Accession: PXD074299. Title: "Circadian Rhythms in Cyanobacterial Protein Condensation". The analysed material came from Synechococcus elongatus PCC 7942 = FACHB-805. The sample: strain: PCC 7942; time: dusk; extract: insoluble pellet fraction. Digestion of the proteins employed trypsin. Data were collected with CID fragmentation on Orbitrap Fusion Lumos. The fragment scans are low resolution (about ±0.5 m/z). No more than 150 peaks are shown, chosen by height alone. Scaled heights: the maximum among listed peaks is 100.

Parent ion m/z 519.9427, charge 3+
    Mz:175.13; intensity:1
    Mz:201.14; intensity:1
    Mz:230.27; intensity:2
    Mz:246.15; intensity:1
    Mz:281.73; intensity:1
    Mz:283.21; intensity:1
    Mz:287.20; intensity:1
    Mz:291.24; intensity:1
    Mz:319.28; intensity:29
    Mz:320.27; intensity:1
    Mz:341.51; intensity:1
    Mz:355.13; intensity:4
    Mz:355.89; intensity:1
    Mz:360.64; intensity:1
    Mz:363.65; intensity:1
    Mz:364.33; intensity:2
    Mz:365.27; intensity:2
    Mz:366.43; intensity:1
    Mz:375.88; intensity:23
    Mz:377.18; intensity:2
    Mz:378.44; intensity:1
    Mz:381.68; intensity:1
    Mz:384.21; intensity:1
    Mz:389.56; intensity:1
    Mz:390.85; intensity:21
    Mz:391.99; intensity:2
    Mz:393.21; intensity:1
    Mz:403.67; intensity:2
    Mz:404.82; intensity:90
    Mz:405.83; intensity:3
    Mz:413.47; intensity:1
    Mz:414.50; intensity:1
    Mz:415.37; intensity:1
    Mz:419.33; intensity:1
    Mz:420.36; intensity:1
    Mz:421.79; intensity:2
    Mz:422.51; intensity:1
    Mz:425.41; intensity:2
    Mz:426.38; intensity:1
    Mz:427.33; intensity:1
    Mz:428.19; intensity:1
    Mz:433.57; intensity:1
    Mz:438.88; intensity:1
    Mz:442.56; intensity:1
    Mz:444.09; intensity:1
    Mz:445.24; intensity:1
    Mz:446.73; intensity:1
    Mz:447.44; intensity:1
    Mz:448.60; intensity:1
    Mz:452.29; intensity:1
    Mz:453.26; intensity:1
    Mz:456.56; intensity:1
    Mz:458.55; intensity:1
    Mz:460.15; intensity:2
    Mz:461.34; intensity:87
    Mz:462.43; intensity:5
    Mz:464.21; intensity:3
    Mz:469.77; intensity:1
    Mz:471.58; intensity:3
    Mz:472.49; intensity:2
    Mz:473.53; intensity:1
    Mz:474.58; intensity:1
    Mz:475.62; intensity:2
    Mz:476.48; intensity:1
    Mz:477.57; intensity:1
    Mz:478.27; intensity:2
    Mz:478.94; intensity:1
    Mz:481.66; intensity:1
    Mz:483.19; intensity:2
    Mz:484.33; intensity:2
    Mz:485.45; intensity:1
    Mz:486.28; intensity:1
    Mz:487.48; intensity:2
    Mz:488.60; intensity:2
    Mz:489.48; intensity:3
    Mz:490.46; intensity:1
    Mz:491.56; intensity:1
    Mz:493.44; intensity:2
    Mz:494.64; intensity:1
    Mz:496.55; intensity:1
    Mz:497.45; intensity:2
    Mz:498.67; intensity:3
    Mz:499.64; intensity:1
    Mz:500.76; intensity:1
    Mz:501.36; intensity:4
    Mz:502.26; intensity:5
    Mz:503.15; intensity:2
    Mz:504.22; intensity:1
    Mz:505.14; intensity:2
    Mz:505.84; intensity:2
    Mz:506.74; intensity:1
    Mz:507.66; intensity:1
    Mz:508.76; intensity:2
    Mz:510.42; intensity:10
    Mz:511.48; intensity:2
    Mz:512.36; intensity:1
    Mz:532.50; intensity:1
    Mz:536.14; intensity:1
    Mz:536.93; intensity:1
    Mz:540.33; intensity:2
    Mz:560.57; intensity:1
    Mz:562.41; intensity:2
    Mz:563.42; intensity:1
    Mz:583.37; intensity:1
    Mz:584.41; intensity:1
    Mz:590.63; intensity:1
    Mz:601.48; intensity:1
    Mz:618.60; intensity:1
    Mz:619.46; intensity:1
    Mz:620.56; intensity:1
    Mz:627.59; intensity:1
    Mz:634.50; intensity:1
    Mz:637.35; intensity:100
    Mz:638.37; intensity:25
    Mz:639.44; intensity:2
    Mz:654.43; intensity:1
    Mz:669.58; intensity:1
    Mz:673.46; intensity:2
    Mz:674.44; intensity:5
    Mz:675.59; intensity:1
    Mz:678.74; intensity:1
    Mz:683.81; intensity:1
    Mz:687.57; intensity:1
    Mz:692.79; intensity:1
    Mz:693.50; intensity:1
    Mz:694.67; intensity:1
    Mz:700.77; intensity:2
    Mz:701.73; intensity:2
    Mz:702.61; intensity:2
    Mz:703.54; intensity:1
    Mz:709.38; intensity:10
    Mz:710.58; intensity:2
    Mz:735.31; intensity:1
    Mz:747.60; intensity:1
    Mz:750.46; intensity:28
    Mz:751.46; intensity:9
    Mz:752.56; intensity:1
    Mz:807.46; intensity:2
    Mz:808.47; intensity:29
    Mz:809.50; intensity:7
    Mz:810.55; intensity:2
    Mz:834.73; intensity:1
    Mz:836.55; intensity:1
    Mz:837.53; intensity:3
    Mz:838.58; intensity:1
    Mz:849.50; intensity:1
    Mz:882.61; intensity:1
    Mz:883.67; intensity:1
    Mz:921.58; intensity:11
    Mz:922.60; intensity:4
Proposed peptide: (tmt)-QGM(ox)FVLPFM(ox)AR, secure, 99%
Chemical formula: C68[13C]4H113N16[15N]O17S2 | Calculated mass: 1556.8046 Da | Matched intensity: 68% | Bond coverage: 4 of 10 | From protein: Photosystem II CP47 reaction center protein (psbB, P31094) | Residues: 58-68 | Organism: Synechococcus elongatus | Residues whose order the peaks leave open: Q1-M3, P7-R11
Fragment matches: y5^2+ 319.28, y6^2+ 375.88, b5^2+ 404.82, b6^2+ 461.34, b3 562.41, b3 iso1 563.42, y5 637.35, y5 iso1 638.37, b4 709.38, b4 iso1 710.58, y6 750.46, y6 iso1 751.46, b5 808.47, b5 iso1 809.50, b6 921.58, b6 iso1 922.60